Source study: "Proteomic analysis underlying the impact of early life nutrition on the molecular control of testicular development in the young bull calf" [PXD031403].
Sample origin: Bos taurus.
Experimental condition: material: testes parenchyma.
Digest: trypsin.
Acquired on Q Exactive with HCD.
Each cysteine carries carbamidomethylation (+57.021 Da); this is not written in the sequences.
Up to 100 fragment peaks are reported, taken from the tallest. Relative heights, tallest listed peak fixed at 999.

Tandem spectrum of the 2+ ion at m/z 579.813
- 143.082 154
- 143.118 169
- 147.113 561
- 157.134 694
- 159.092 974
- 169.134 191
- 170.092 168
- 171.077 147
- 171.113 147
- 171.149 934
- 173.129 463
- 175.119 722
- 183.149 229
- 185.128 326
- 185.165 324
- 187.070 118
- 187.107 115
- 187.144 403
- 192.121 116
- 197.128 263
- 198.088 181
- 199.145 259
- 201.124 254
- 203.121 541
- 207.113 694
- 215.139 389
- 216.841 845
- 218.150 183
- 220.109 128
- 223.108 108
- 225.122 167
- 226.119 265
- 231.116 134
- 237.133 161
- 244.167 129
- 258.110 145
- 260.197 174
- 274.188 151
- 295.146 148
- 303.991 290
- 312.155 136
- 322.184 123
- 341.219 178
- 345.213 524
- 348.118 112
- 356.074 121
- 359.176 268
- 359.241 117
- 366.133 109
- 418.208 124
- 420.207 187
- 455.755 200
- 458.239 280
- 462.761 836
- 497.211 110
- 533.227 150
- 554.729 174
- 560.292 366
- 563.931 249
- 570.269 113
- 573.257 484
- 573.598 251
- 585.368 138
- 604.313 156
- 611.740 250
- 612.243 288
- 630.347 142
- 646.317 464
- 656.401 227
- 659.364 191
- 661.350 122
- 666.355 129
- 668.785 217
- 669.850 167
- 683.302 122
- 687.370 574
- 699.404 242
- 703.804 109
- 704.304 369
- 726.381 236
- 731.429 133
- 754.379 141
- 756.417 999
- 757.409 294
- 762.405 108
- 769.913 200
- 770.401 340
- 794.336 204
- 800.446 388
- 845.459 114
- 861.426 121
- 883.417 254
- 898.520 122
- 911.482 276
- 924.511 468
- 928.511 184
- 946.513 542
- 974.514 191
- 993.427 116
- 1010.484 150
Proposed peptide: MVQLGPISDAK
Confidence: 90%
Theoretical neutral mass: 1157.6114 Da
Bond coverage: 7 of 10
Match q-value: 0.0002
Protein: Integrator complex subunit 14 (INTS14, Q5EA76)
Residues: 366-376
Measured neutral mass: 1157.611 Da
Stretches of unproven order: M1-V2, P6-I7, S8-D9
Annotated peaks: 147.113 (y1), 218.150 (y2), 420.207 (y4), 630.347 (y6), 687.370 (y7), 800.446 (y8), 928.511 (y9), 231.116 (b2), 359.176 (b3), 201.124 (y2-NH3), 911.482 (y9-NH3), 455.755 (y9-H2O++), 203.121 (a2)